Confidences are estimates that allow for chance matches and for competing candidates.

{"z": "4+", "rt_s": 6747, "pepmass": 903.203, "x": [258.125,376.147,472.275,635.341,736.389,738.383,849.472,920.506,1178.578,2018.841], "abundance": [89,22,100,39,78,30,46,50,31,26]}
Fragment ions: [(472.275, "y4"), (635.341, "y5"), (736.389, "y6"), (849.472, "y7"), (920.506, "y8"), (258.125, "b2")]
Proposed sequence: AWVNQLETQTGEASKLPYDVTTEQALTYPEVK
Estimated confidence: 0.60
Observed mass: 3608.783 Da

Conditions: This sample is of Mus musculus origin. Digestion was done with trypsin. Data were collected with HCD fragmentation on Orbitrap Exploris 480.